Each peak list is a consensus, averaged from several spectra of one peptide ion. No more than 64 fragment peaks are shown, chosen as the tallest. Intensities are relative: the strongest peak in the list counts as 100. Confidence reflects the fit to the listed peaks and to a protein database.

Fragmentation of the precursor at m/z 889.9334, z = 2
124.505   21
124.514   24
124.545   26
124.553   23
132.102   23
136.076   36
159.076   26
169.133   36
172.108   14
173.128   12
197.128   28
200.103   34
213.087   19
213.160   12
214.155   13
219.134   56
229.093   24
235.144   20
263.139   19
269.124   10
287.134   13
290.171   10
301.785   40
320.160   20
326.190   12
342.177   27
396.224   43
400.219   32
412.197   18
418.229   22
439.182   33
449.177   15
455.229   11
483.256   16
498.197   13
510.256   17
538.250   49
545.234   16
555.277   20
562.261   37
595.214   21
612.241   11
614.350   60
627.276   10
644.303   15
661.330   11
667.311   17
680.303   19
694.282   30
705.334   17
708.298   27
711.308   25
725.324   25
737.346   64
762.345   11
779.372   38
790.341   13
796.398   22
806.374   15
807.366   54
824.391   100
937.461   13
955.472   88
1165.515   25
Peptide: VYGYNNIPDEPVQASL 0.99
Modifications: none; Theoretical neutral mass: 1777.8523 Da; Intensity explained: 52%; Protein match: Phenylalanine--tRNA ligase beta subunit (pheT, P07395); Residues: 468-483; Taxon: Escherichia coli
Marked peaks:
124.505   21 (?)
124.514   24 (?)
124.545   26 (?)
124.553   23 (?)
132.102   23 (y1)
136.076   36 (Imm-Y)
159.076   26 (?)
169.133   36 (?)
172.108   14 (?)
173.128   12 (?)
197.128   28 (?)
200.103   34 (?)
213.087   19 (?)
213.160   12 (?)
214.155   13 (?)
219.134   56 (y2)
229.093   24 (?)
235.144   20 (a2)
263.139   19 (b2)
269.124   10 (QAS-H2O internal)
287.134   13 (QAS internal)
290.171   10 (y3)
301.785   40 (?)
320.160   20 (b3)
326.190   12 (?)
342.177   27 (NNI internal)
396.224   43 (PVQA internal)
400.219   32 (y4-H2O)
412.197   18 (?)
418.229   22 (y4)
439.182   33 (PDEP internal)
449.177   15 (GYNN internal)
455.229   11 (?)
483.256   16 (PVQAS internal)
498.197   13 (YGYN internal)
510.256   17 (?)
538.250   49 (PDEPV internal)
545.234   16 (?)
555.277   20 (?)
562.261   37 (?)
595.214   21 (?)
612.241   11 (?)
614.350   60 (y6)
627.276   10 (?)
644.303   15 (?)
661.330   11 (?)
667.311   17 (?)
680.303   19 (?)
694.282   30 (b6-NH3)
705.334   17 (?)
708.298   27 (?)
711.308   25 (b6)
725.324   25 (?)
737.346   64 (?)
762.345   11 (?)
779.372   38 (?)
790.341   13 (?)
796.398   22 (a7)
806.374   15 (?)
807.366   54 (b7-NH3)
824.391   100 (b7)
937.461   13 (y9-H2O)
955.472   88 (y9)
1165.515   25 (b10)

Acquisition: Sample organism: Escherichia coli. MS2 fragmentation method: HCD.